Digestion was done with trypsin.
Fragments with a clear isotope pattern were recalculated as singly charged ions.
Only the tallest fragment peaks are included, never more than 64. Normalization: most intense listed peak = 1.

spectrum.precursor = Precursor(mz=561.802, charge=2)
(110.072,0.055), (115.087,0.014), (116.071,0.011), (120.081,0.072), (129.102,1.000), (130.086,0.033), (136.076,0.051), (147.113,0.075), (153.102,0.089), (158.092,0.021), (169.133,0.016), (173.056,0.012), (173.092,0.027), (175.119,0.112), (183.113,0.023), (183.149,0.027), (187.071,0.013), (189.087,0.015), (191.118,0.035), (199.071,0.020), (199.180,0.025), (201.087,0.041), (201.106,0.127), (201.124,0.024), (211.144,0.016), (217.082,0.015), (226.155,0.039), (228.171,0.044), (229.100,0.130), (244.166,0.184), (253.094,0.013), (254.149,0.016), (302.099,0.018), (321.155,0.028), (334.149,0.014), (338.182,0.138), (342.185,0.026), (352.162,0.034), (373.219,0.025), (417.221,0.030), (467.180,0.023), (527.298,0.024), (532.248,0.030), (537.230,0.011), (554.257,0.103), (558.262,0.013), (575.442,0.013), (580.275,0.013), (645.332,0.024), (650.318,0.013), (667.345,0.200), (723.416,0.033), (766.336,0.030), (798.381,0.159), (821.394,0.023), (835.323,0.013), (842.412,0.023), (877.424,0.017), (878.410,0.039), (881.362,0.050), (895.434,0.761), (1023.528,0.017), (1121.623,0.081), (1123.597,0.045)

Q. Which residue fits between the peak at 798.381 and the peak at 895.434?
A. The residue mass of proline (P) is 97.053, which matches the gap of 97.053.

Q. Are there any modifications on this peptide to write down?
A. None.

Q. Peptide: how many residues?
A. The peptide has 9 residues.

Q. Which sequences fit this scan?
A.
1) VKPMISEYR: almost certain

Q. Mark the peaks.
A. imm. Y = 136.076, y_1-NH3 = 158.092, y_1 = 175.119, b_2-NH3 = 211.144, b_2 = 228.171, y_2-NH3 = 321.155, y_2 = 338.182, internal PMI = 342.185, y_4-NH3 = 537.230, y_4 = 554.257, internal PMISE = 558.262, y_5-NH3 = 650.318, y_5 = 667.345, y_6 = 798.381, y_7-H2O = 877.424, y_7-NH3 = 878.410, y_7 = 895.434, y_8 = 1023.528

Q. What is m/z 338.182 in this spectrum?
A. The ion y_2 accounts for m/z 338.182: the last 2 residues (YR), charge 1+.

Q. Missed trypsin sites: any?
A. Zero.

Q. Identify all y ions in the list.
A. y1, y2, y4, y5, y6, y7 and y8.

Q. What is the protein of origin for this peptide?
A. DNA topoisomerase 2 (LOC118272495, A0A2H1VFE3, Spodoptera frugiperda), residues 955 to 963.